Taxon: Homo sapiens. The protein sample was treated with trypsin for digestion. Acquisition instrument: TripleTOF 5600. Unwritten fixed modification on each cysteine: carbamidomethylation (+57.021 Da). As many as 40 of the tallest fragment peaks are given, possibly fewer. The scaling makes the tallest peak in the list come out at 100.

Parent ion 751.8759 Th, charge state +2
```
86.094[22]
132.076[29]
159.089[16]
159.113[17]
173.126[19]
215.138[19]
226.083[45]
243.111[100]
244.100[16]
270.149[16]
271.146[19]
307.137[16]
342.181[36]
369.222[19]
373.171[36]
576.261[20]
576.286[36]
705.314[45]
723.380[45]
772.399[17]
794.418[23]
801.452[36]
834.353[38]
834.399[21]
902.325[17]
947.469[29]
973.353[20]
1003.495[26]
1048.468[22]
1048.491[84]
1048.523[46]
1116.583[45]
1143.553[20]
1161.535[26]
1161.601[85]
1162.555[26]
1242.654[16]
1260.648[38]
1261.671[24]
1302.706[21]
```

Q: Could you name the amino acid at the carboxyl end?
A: K, lysine.

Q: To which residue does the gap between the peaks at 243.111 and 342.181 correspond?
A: Gap of 99.070 observed, consistent with residue mass 99.068 for valine (V).

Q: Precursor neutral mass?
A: By the relation M = (m/z − 1.00728) × 2, M is 1501.737 Da.

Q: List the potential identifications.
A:
* NQVLTLEEWQDK	confident

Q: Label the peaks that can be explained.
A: 243.11 (b2); 1161.60 (y9); 1048.49 (y8); 705.31 (y5); 226.08 (b2-NH3); 834.35 (y6); 1260.65 (y10); 576.29 (y4); 342.18 (b3); 373.17 (y3-NH3); 947.47 (y7); 86.09 (imm(L/I)); 1143.55 (y9-H2O); 215.14 (internal LT); 1242.65 (y10-H2O); 159.09 (imm(W))

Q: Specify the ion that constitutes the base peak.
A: The identity of the m/z 243.111 peak is b2: the first 2 residues (NQ), charge 1+.

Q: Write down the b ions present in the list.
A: b2 and b3.